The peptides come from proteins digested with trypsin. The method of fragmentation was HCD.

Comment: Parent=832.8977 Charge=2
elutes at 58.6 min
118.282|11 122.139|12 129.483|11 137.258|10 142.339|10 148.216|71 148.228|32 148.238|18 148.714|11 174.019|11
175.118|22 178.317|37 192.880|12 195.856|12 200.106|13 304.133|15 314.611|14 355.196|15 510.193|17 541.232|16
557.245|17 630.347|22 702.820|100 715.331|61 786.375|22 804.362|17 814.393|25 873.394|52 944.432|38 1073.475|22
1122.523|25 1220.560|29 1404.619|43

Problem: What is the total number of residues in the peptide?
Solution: Residues: 16.

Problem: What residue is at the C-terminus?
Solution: Arginine, R.

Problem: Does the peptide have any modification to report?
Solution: No, there is none to report.

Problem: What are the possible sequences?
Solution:
1. FIPSFEASAPAAGEDR (confidence 0.99)

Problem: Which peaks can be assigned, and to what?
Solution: 175.118 = y1, 702.820 = y14^2+, 715.331 = y7, 786.375 = y8, 873.394 = y9, 944.432 = y10, 1073.475 = y11, 1220.560 = y12, 1404.619 = y14

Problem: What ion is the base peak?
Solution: What appears at m/z 702.820 is y14^2+, namely the last 14 residues (PSFEASAPAAGEDR), charge 2+.

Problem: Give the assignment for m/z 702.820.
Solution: That's y14^2+ at m/z 702.820, in other words the last 14 residues (PSFEASAPAAGEDR), charge 2+.

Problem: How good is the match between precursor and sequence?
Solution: That is an error of -2.0 ppm, since the calculated m/z is 832.8994.